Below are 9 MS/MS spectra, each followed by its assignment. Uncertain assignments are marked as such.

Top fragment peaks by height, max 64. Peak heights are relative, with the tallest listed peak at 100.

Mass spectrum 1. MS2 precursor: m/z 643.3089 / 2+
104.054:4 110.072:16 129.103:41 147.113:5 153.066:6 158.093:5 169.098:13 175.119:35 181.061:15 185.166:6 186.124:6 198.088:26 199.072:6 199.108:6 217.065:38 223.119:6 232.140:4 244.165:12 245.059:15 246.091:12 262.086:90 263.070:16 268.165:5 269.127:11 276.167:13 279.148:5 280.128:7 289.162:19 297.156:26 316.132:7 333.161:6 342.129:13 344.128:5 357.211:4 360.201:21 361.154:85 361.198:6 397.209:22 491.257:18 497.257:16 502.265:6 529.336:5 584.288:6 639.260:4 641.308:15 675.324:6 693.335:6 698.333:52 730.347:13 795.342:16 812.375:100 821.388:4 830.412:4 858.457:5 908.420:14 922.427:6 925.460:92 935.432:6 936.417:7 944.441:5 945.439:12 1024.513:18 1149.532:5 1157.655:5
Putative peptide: M[+15.9949]NVLNGGSHAGGR
P(correct): 0.99
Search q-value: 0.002; Species: Neurospora crassa; Order not shown by the fragments: M1-N2
Identified fragments:
104.054 4 immonium M
110.072 16 immonium H
129.103 41 ?
147.113 5 ?
153.066 6 ?
158.093 5 y1-NH3
169.098 13 ?
175.119 35 y1
181.061 15 ?
185.166 6 ?
186.124 6 ?
198.088 26 b2-CH4SO
199.072 6 ?
199.108 6 ?
217.065 38 ?
223.119 6 ?
232.140 4 y2
244.165 12 ?
245.059 15 b2-NH3
246.091 12 ?
262.086 90 b2
263.070 16 ?
268.165 5 ?
269.127 11 ?
276.167 13 ?
279.148 5 ?
280.128 7 ?
289.162 19 y3
297.156 26 b3-CH4SO
316.132 7 ?
333.161 6 a3
342.129 13 ?
344.128 5 b3-NH3
357.211 4 ?
360.201 21 y4
361.154 85 b3
361.198 6 ?
397.209 22 ?
491.257 18 ?
497.257 16 y5
502.265 6 ?
529.336 5 ?
584.288 6 y6
639.260 4 ?
641.308 15 y7
675.324 6 ?
693.335 6 ?
698.333 52 y8
730.347 13 ?
795.342 16 y9-NH3
812.375 100 y9
821.388 4 ?
830.412 4 ?
858.457 5 ?
908.420 14 ?
922.427 6 ?
925.460 92 y10
935.432 6 ?
936.417 7 ?
944.441 5 ?
945.439 12 ?
1024.513 18 ?
1149.532 5 ?
1157.655 5 ?

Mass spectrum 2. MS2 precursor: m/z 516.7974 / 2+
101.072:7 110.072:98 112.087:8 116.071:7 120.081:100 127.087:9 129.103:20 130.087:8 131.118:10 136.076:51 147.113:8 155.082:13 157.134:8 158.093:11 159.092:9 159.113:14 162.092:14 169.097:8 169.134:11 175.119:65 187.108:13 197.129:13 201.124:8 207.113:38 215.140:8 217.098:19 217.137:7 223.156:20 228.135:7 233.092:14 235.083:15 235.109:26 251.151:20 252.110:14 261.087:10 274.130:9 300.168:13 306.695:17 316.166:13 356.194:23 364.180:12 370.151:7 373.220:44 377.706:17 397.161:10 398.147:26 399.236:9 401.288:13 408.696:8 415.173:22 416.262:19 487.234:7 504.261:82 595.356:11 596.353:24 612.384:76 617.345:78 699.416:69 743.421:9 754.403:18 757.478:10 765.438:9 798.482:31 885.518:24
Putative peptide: no reliable match

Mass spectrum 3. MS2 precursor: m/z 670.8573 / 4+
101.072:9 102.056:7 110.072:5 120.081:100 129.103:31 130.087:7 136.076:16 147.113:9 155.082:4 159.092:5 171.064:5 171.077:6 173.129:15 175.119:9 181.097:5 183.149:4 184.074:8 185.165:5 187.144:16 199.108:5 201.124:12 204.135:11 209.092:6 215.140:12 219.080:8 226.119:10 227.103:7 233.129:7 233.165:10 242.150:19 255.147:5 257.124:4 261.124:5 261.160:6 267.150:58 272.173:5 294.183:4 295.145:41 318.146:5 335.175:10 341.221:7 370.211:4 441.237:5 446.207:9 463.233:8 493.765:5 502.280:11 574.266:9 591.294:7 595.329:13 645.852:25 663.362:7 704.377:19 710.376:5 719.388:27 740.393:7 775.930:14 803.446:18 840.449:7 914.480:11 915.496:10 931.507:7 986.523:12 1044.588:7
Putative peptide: NKPTLEGPYELFTSVPSRPFFPR picked at isotope +1
P(correct): 0.98
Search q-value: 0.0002; Species: Neurospora crassa; Order not shown by the fragments: N1-G7, P8-Y9, S14-V15, P16-R18, P19-F21
Identified fragments:
101.072 9 ?
102.056 7 immonium E
110.072 5 ?
120.081 100 immonium F
129.103 31 ?
130.087 7 ?
136.076 16 immonium Y
147.113 9 ?
155.082 4 ?
159.092 5 ?
171.064 5 ?
171.077 6 ?
173.129 15 ?
175.119 9 y1
181.097 5 ?
183.149 4 ?
184.074 8 ?
185.165 5 ?
187.144 16 ?
199.108 5 ?
201.124 12 ?
204.135 11 ?
209.092 6 ?
215.140 12 ?
219.080 8 ?
226.119 10 b2-NH3
227.103 7 ?
233.129 7 ?
233.165 10 ?
242.150 19 ?
255.147 5 y2-NH3
257.124 4 ?
261.124 5 ?
261.160 6 ?
267.150 58 ?
272.173 5 y2
294.183 4 ?
295.145 41 ?
318.146 5 int(GPY)
335.175 10 ?
341.221 7 ?
370.211 4 ?
441.237 5 int(PTLE)
446.207 9 ?
463.233 8 ?
493.765 5 y8-NH3++
502.280 11 y8++
574.266 9 ?
591.294 7 ?
595.329 13 y10++
645.852 25 y11++
663.362 7 y5
704.377 19 ?
710.376 5 y12-H2O++
719.388 27 y12++
740.393 7 b7
775.930 14 y13++
803.446 18 ?
840.449 7 y14++
914.480 11 ?
915.496 10 ?
931.507 7 ?
986.523 12 y8-NH3
1044.588 7 ?

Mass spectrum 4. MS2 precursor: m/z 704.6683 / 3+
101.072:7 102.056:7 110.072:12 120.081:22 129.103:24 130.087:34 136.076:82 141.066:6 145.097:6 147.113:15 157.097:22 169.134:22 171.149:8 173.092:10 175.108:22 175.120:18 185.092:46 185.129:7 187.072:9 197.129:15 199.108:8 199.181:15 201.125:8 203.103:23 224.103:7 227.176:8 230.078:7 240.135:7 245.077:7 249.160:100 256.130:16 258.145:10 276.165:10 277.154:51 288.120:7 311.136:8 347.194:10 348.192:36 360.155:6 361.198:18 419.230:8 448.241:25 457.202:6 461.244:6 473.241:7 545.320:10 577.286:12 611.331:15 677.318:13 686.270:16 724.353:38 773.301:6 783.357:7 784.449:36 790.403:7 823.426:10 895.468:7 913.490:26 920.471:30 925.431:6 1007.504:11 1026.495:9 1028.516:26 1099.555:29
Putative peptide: YIAAPSGSQNDSPVFETAEK picked at isotope +1
P(correct): 0.85
Next best: YIAAPSGSQN[+0.9840]DSPVFETAEK (0.10)
Either deamidation, or the instrument picked a heavier isotope.
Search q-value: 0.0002; Species: Neurospora crassa; Order not shown by the fragments: Y1-I2, P5-D11, A18-E19
Identified fragments for the first candidate:
101.072 7 immonium Q
102.056 7 immonium E
110.072 12 ?
120.081 22 immonium F
129.103 24 y1-H2O
130.087 34 y1-NH3
136.076 82 immonium Y
141.066 6 ?
145.097 6 int(TA-CO)
147.113 15 y1
157.097 22 int(PS-CO)
169.134 22 int(PV-CO)
171.149 8 ?
173.092 10 int(TA)
175.108 22 ?
175.120 18 ?
185.092 46 int(PS)
185.129 7 int(IA)
187.072 9 ?
197.129 15 int(PV)
199.108 8 ?
199.181 15 ?
201.125 8 ?
203.103 23 ?
224.103 7 ?
227.176 8 ?
230.078 7 int(ND)
240.135 7 int(AAP)
245.077 7 ?
249.160 100 a2
256.130 16 int(APS)
258.145 10 y2-H2O
276.165 10 ?
277.154 51 b2
288.120 7 ?
311.136 8 ?
347.194 10 y3
348.192 36 b3
360.155 6 int(SGSQ)
361.198 18 ?
419.230 8 b4
448.241 25 y4
457.202 6 int(PSGSQ)
461.244 6 ?
473.241 7 int(PVFE)
545.320 10 ?
577.286 12 y5
611.331 15 ?
677.318 13 ?
686.270 16 ?
724.353 38 y6
773.301 6 ?
783.357 7 ?
784.449 36 ?
790.403 7 ?
823.426 10 y7
895.468 7 ?
913.490 26 ?
920.471 30 y8
925.431 6 ?
1007.504 11 y9
1026.495 9 ?
1028.516 26 ?
1099.555 29 ?

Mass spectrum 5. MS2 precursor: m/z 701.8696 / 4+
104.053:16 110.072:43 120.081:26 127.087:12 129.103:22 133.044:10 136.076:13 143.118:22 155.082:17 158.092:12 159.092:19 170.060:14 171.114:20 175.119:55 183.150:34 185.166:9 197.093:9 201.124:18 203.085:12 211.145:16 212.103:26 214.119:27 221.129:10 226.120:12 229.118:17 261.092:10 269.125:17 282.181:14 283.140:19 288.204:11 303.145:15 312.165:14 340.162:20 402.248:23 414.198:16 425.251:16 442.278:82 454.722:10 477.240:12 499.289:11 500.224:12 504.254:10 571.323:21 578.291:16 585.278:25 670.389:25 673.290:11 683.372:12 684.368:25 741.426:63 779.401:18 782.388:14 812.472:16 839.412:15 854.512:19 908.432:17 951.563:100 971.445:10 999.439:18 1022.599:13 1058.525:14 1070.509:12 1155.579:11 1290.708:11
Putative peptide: GNARPTGGAGC[+57.0215]VAMLVGPNAPIAVEPGLR picked at isotope +2
P(correct): 0.95
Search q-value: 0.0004; Species: Neurospora crassa; Order not shown by the fragments: G1-A9, V12-A13, M14-V16, G17-N19, P26-G27
Identified fragments:
104.053 16 immonium M
110.072 43 ?
120.081 26 ?
127.087 12 int(GP-CO)
129.103 22 ?
133.044 10 immonium C(cam)
136.076 13 ?
143.118 22 int(VA-CO)
155.082 17 int(GP)
158.092 12 y1-NH3
159.092 19 ?
170.060 14 ?
171.114 20 int(VA)
175.119 55 y1
183.150 34 int(PI-CO)
185.166 9 ?
197.093 9 ?
201.124 18 int(VE-CO)
203.085 12 int(AM)
211.145 16 int(PI)
212.103 26 int(PN)
214.119 27 ?
221.129 10 ?
226.120 12 ?
229.118 17 int(VE)
261.092 10 ?
269.125 17 int(GPN)
282.181 14 int(API)
283.140 19 int(PNA)
288.204 11 y2
303.145 15 ?
312.165 14 ?
340.162 20 int(GPNA)
402.248 23 ?
414.198 16 ?
425.251 16 y4-NH3
442.278 82 y4
454.722 10 ?
477.240 12 ?
499.289 11 ?
500.224 12 b11++
504.254 10 ?
571.323 21 y5
578.291 16 ?
585.278 25 b13++
670.389 25 y6
673.290 11 ?
683.372 12 ?
684.368 25 ?
741.426 63 y7
779.401 18 ?
782.388 14 b9
812.472 16 ?
839.412 15 b10
854.512 19 y8
908.432 17 ?
951.563 100 y9
971.445 10 a11
999.439 18 b11
1022.599 13 y10
1058.525 14 b23-NH3++
1070.509 12 ?
1155.579 11 ?
1290.708 11 y13

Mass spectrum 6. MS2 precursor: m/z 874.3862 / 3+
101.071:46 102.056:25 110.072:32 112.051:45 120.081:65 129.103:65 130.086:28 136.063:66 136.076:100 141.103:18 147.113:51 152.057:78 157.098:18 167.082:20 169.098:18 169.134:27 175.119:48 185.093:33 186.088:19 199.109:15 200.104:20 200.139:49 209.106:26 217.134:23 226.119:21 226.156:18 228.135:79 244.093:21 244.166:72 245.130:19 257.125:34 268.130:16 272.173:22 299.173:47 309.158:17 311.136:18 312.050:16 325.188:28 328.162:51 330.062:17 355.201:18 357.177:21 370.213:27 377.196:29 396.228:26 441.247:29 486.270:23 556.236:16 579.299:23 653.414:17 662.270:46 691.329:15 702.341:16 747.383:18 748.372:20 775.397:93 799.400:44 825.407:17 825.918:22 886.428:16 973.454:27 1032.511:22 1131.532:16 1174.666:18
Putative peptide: LNAAAPFSSSSSSSSS[+79.9663]VSSPSENQPK picked at isotope +1
P(correct): 0.25
Next best: LNAAAPFSSSSSSSS[+79.9663]SVSSPSENQPK picked at isotope +1 (0.15); LNAAAPFSSSSSSS[+79.9663]SSVSSPSENQPK picked at isotope +1 (0.10); LNAAAPFSSSSSS[+79.9663]SSSVSSPSENQPK picked at isotope +1 (0.10)
These differ only in where the modification sits.
Identified fragments for the first candidate:
101.071 46 immonium Q
102.056 25 immonium E
110.072 32 ?
112.051 45 ?
120.081 65 immonium F
129.103 65 y1-H2O
130.086 28 y1-NH3
136.063 66 ?
136.076 100 ?
141.103 18 ?
147.113 51 y1
152.057 78 ?
157.098 18 ?
167.082 20 ?
169.098 18 ?
169.134 27 ?
175.119 48 ?
185.093 33 ?
186.088 19 ?
199.109 15 ?
200.104 20 ?
200.139 49 a2
209.106 26 ?
217.134 23 ?
226.119 21 ?
226.156 18 y2-H2O
228.135 79 b2
244.093 21 ?
244.166 72 y2
245.130 19 ?
257.125 34 int(NAA)
268.130 16 ?
272.173 22 ?
299.173 47 b3
309.158 17 ?
311.136 18 ?
312.050 16 ?
325.188 28 ?
328.162 51 int(NAAA)
330.062 17 ?
355.201 18 y3-NH3
357.177 21 ?
370.213 27 b4
377.196 29 ?
396.228 26 ?
441.247 29 b5
486.270 23 y4
556.236 16 int(PSENQ)
579.299 23 ?
653.414 17 ?
662.270 46 ?
691.329 15 ?
702.341 16 y6
747.383 18 ?
748.372 20 ?
775.397 93 ?
799.400 44 y7
825.407 17 ?
825.918 22 ?
886.428 16 y8
973.454 27 y9
1032.511 22 ?
1131.532 16 ?
1174.666 18 ?

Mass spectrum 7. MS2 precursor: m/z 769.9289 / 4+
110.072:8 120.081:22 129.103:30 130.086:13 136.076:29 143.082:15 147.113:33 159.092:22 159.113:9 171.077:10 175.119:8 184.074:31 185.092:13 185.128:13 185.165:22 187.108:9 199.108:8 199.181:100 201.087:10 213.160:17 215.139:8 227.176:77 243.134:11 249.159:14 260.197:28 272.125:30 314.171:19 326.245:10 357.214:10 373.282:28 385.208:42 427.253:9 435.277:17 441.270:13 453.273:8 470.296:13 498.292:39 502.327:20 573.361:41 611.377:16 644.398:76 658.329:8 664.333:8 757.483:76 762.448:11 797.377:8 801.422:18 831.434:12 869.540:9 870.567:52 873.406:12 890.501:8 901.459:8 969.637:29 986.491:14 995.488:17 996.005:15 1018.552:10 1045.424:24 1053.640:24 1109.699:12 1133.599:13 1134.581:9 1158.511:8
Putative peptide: ILVDLAHQQDKEVGDGTTSVVLIAAELLK picked at isotope +1
P(correct): 0.98
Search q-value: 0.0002; Species: Neurospora crassa; Order not shown by the fragments: L5-H7, Q8-D10, K11-D15, G16-V20
Identified fragments:
110.072 8 immonium H
120.081 22 ?
129.103 30 y1-H2O
130.086 13 y1-NH3
136.076 29 ?
143.082 15 int(AA)
147.113 33 y1
159.092 22 ?
159.113 9 int(SV-CO)
171.077 10 ?
175.119 8 ?
184.074 31 ?
185.092 13 ?
185.128 13 int(LA)
185.165 22 int(LV-CO)
187.108 9 int(SV)
199.108 8 ?
199.181 100 a2
201.087 10 int(AE)
213.160 17 int(LV)
215.139 8 int(EL-CO)
227.176 77 b2
243.134 11 int(EL)
249.159 14 ?
260.197 28 y2
272.125 30 int(VGD)
314.171 19 int(AEL)
326.245 10 b3
357.214 10 int(KEV)
373.282 28 y3
385.208 42 int(IAAE)
427.253 9 int(AELL)
435.277 17 ?
441.270 13 b4
453.273 8 ?
470.296 13 ?
498.292 39 ?
502.327 20 y4
573.361 41 y5
611.377 16 ?
644.398 76 y6
658.329 8 ?
664.333 8 ?
757.483 76 y7
762.448 11 b7
797.377 8 ?
801.422 18 ?
831.434 12 b15++
869.540 9 ?
870.567 52 y8
873.406 12 ?
890.501 8 ?
901.459 8 b17-H2O++
969.637 29 y9
986.491 14 ?
995.488 17 ?
996.005 15 ?
1018.552 10 ?
1045.424 24 ?
1053.640 24 ?
1109.699 12 ?
1133.599 13 b10
1134.581 9 ?
1158.511 8 ?

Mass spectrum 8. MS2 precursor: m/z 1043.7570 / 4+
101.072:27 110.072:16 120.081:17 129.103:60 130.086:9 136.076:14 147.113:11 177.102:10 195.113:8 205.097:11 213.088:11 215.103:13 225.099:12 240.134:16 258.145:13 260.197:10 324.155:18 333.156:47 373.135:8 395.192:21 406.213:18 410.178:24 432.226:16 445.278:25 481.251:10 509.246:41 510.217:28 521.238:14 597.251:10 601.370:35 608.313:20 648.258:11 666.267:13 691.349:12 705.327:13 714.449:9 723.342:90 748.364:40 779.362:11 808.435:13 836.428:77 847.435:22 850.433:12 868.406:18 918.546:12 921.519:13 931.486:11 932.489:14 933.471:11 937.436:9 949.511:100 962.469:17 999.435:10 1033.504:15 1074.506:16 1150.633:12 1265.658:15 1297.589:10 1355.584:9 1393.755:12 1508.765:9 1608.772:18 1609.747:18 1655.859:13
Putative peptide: HSNAVVDILPPEADSSIAMLGADEKPDVTYADVGGLDMQK picked at isotope +3
P(correct): 0.90
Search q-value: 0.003; Species: Neurospora crassa; Order not shown by the fragments: H1-S2, N3-A4, P10-K25, P26-Y30, G35-L36, M38-Q39
Identified fragments:
101.072 27 immonium Q
110.072 16 immonium H
120.081 17 ?
129.103 60 y1-H2O
130.086 9 y1-NH3
136.076 14 immonium Y
147.113 11 y1
177.102 10 ?
195.113 8 int(PP)
205.097 11 ?
213.088 11 int(PD)
215.103 13 int(VD)
225.099 12 b2
240.134 16 ?
258.145 13 y2-NH3
260.197 10 ?
324.155 18 int(PPE)
333.156 47 ?
373.135 8 int(GADE)
395.192 21 int(PPEA)
406.213 18 y3
410.178 24 b4
432.226 16 ?
445.278 25 ?
481.251 10 a5
509.246 41 b5
510.217 28 int(PPEAD)
521.238 14 y4
597.251 10 int(PPEADS)
601.370 35 ?
608.313 20 b6
648.258 11 ?
666.267 13 ?
691.349 12 y6
705.327 13 b7-H2O
714.449 9 ?
723.342 90 b7
748.364 40 y7
779.362 11 ?
808.435 13 a8
836.428 77 b8
847.435 22 y8
850.433 12 ?
868.406 18 ?
918.546 12 ?
921.519 13 a9
931.486 11 b9-H2O
932.489 14 b9-NH3
933.471 11 ?
937.436 9 ?
949.511 100 b9
962.469 17 y9
999.435 10 ?
1033.504 15 y10
1074.506 16 ?
1150.633 12 ?
1265.658 15 ?
1297.589 10 ?
1355.584 9 ?
1393.755 12 ?
1508.765 9 ?
1608.772 18 y15
1609.747 18 ?
1655.859 13 ?

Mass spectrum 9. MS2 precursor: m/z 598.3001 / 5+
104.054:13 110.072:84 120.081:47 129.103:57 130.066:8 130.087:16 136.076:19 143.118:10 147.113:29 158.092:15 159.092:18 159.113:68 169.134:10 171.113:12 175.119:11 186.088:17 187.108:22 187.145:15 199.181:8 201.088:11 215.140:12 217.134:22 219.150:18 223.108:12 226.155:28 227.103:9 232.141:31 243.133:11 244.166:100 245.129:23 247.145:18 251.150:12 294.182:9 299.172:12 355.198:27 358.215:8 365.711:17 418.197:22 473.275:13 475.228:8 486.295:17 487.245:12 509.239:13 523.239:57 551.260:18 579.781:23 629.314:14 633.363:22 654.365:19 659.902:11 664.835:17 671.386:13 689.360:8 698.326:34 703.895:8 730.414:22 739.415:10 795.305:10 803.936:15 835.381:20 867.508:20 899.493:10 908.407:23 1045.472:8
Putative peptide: MDVHAVWAGWGHASENPKLPESLAASPK picked at isotope +2
P(correct): 0.55
Identified fragments:
104.054 13 immonium M
110.072 84 immonium H
120.081 47 ?
129.103 57 y1-H2O
130.066 8 ?
130.087 16 y1-NH3
136.076 19 ?
143.118 10 ?
147.113 29 y1
158.092 15 ?
159.092 18 immonium W
159.113 68 ?
169.134 10 ?
171.113 12 ?
175.119 11 ?
186.088 17 ?
187.108 22 ?
187.145 15 ?
199.181 8 ?
201.088 11 ?
215.140 12 ?
217.134 22 ?
219.150 18 ?
223.108 12 ?
226.155 28 y2-H2O
227.103 9 ?
232.141 31 ?
243.133 11 ?
244.166 100 y2
245.129 23 ?
247.145 18 ?
251.150 12 ?
294.182 9 ?
299.172 12 ?
355.198 27 ?
358.215 8 ?
365.711 17 ?
418.197 22 ?
473.275 13 y5
475.228 8 b9-H2O++
486.295 17 ?
487.245 12 ?
509.239 13 ?
523.239 57 ?
551.260 18 ?
579.781 23 ?
629.314 14 ?
633.363 22 ?
654.365 19 ?
659.902 11 ?
664.835 17 ?
671.386 13 ?
689.360 8 ?
698.326 34 ?
703.895 8 ?
730.414 22 ?
739.415 10 ?
795.305 10 ?
803.936 15 ?
835.381 20 ?
867.508 20 ?
899.493 10 y9
908.407 23 ?
1045.472 8 ?

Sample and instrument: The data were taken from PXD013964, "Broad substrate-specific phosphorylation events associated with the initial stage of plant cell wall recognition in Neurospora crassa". The analysed material came from Neurospora crassa. Digestion enzyme: trypsin. Measurements were performed with Q Exactive as the instrument.